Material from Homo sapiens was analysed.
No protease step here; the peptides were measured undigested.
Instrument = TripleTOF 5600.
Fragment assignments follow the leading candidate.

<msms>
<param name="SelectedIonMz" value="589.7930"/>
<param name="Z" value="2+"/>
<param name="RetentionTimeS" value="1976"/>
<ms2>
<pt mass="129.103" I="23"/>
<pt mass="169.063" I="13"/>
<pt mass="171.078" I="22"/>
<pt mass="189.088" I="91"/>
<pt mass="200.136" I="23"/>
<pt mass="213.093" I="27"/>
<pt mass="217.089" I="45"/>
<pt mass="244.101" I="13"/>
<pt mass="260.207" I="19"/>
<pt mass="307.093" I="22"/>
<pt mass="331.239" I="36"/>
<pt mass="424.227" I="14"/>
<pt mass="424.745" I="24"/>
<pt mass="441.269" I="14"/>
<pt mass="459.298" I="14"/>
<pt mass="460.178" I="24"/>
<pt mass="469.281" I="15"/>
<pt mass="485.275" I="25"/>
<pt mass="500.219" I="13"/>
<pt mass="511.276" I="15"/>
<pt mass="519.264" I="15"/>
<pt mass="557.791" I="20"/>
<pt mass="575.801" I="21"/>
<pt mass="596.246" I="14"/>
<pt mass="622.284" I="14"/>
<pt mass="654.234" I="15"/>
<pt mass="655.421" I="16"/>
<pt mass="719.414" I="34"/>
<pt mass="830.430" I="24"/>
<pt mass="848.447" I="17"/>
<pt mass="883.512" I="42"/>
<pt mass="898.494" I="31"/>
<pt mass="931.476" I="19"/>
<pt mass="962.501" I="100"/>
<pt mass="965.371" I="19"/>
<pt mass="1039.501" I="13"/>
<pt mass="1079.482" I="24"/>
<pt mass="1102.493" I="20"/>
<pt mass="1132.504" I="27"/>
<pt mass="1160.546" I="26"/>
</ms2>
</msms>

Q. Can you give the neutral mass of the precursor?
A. Subtract 1.00728 from the m/z and multiply the result by 2: 1177.571 Da.

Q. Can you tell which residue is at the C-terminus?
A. L/I (leucine or isoleucine).

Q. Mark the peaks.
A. y3 = 331.24, y4 = 459.30, y6 = 719.41, y7 = 848.45, y8 = 962.50, y7-H2O = 830.43, a2 = 189.09, prec-CH4SO^2+ = 557.79

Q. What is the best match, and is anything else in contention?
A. SENEM[Oxidation]LQAKL (very strong)

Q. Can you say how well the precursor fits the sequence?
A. Calculated m/z: 589.7897; error: +5.6 ppm.

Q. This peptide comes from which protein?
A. GRIP1-associated protein 1 (GRIPAP1, Q4V328), residues 73 to 82.

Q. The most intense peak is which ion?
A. m/z 962.501 is labelled y8, which refers to the last 8 residues (NEMLQAKL), charge 1+.